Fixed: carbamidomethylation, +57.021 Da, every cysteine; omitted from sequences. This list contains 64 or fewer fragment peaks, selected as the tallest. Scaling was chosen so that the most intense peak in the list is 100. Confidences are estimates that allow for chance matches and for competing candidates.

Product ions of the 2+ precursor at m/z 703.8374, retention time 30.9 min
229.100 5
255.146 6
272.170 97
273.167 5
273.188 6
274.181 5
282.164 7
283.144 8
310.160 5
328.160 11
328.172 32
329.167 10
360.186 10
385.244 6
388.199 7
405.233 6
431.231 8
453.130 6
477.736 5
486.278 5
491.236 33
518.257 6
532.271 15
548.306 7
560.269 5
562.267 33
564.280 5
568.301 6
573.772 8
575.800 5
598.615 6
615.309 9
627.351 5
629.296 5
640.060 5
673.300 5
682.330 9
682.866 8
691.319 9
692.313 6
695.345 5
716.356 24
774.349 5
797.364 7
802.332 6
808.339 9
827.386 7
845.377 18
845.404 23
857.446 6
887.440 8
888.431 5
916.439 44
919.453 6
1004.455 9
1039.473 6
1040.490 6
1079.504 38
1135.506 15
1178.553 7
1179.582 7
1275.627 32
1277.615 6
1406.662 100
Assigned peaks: 272.170 is y2 +PR, 615.309 is y5 +LDD, 716.356 is y6 +T, 845.404 is y7 +E, 916.439 is y8 +A, 1079.504 is y9 +Y, 1178.553 is y10 +V, 1275.627 is y11 +P, 229.100 is b2 +MP, 328.172 is b3 +V, 491.236 is b4 +Y, 562.267 is b5 +A, 691.319 is b6 +E, 1135.506 is b10, 255.146 is y2-NH3, 827.386 is y7-H2O, 310.160 is b3-H2O, 673.300 is b6-H2O, 774.349 is b7-H2O, 887.440 is b8-H2O, 1406.662 is precursor, 431.231 is PVYA internal, 560.269 is PVYAE internal
Top candidate: MPVYAETLDDPR
Confidence: 0.99
Runners-up: none found
Mods: none
Formula: C61H95N15O21S
Calculated monoisotopic mass: 1405.6548 Da
Mass error: +3.9 ppm
Bond coverage: 8 of 11
From protein: CBS domain protein (BruAb1_2130, Q57AA8)
Residues the ladder does not order: L8-D10, P11-R12

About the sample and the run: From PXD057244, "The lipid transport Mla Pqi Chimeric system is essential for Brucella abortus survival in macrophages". The sample analysed here came from Brucella abortus. Cells lysed with DDM buffer and sonicated; avidin blocking; MpcA-StrepTag affinity purification on MagStrep XT beads; FASP tryptic digestion; LC-MS/MS on a timsTOF Pro. Sample conditions: material: cell lysate; extract: Strep-tag affinity pull-down of MpcA (MagStrep XT beads). The sample was digested using trypsin. Instrument | timsTOF Pro.